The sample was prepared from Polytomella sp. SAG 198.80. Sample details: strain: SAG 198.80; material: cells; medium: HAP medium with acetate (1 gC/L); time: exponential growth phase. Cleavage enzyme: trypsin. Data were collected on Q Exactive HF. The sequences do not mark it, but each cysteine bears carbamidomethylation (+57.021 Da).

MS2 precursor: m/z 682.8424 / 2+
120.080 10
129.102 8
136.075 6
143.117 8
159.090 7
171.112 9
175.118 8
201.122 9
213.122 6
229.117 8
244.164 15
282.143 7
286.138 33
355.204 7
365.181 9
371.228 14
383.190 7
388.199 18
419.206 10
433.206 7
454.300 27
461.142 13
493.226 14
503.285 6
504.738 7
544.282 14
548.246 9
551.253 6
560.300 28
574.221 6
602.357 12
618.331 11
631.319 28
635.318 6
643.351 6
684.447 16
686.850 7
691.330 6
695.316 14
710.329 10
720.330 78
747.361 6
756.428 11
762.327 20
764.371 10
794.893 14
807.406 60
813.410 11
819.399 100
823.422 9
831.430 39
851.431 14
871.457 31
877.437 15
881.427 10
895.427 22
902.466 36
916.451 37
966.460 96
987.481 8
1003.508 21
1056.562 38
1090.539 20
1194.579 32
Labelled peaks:
819.40: y7
966.46: y8
720.33: y6
286.14: b3
1194.58: y10
560.30: y5
371.23: y3-NH3
461.14: internal CGDQ
120.08: immonium F
171.11: b2
143.12: a2
129.10: y1-H2O
Best match: GLDLFVCGDQIK
Conf.: 0.99
Precursor mass error: -7.6 ppm; Backbone bonds with an ion: 6 of 11; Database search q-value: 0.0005; Observed mass: 1363.670 Da; Order not fixed by the main ion series: G1-L2, G8-K12